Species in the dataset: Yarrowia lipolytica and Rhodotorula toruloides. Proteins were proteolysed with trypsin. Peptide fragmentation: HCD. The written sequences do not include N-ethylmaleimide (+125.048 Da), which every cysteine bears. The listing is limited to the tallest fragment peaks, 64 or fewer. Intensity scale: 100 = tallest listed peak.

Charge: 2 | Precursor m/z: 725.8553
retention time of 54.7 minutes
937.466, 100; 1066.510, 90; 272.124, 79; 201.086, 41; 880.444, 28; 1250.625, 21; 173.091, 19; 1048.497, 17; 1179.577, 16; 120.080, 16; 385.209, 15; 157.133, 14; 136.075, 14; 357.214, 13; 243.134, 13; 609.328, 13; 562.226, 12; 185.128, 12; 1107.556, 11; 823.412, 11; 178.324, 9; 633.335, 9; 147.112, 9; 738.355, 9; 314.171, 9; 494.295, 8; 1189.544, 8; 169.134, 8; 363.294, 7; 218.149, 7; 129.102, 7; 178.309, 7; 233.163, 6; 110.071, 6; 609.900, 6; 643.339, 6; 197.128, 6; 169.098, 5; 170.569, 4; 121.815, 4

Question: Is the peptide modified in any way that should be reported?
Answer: None to report.

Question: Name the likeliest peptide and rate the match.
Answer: AEALEGGVDDYLAK, 99%

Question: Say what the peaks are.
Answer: 937.466 [y9] | 1066.510 [y10] | 272.124 [b3] | 201.086 [b2] | 880.444 [y8] | 1250.625 [y12] | 173.091 [a2] | 1048.497 [y10-H2O] | 1179.577 [y11] | 385.209 [b4] | 157.133 [int(AL-CO)] | 136.075 [Imm-Y] | 357.214 [a4] | 243.134 [int(LE)] | 609.328 [y5] | 185.128 [int(AL)] | 823.412 [y7] | 147.112 [y1] | 314.171 [int(EAL)] | 494.295 [y4] | 218.149 [y2] | 129.102 [y1-H2O]

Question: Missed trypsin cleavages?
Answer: No missed cleavages.

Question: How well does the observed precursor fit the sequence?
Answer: Calc. m/z 725.8566, error -1.9 ppm.